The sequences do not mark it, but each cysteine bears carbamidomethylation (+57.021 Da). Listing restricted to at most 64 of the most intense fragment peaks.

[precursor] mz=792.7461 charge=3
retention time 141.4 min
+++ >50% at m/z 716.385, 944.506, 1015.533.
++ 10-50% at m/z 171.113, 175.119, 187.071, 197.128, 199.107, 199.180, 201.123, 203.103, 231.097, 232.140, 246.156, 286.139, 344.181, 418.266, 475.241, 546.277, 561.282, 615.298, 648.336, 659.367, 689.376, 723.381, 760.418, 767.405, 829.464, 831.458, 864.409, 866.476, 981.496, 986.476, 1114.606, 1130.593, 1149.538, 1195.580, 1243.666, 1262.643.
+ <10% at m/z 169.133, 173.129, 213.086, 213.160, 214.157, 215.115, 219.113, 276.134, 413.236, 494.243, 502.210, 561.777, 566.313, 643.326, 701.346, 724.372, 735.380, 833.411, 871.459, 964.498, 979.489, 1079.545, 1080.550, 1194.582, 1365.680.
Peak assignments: internal AV = 171.113, internal VT-CO = 173.129, y1+ = 175.119, b2+ = 187.071, internal VT = 201.123, internal IV = 213.160, y2-NH3+ = 215.115, y2+ = 232.140, b3+ = 286.139, y4+ = 475.241, b5+ = 502.210, y5+ = 546.277, b6+ = 615.298, y6+ = 659.367, y7+ = 716.385, y8+ = 829.464, b8+ = 871.459, y9+ = 944.506, b9+ = 986.476, y10+ = 1015.533, y11+ = 1114.606, b10+ = 1149.538, b11+ = 1262.643
Putative IDs:
1. N[Deamidated]AVTDLKQDYIVADIGLAGWGR [98%]
Calculated mass: 2375.2121 Da
Explained intensity: 55%
Cleavages seen: 17 of 21
Source protein: Adenosylhomocysteinase (ahcY, Q1LS20)
Residues: 2-23
Species: Cupriavidus metallidurans
Measured neutral mass: 2375.216 Da
Residues the ladder does not order: N1-A2, T4-D5, K7-Q8, G19-W20

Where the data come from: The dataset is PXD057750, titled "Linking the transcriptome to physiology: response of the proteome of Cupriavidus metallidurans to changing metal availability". Sample organism: Cupriavidus metallidurans CH34. Recorded for this sample: medium: Tris-buffered mineral salt medium with sodium gluconate. Digestion was done with trypsin. Instrument used: Orbitrap Exploris 480. Fragmentation used: HCD.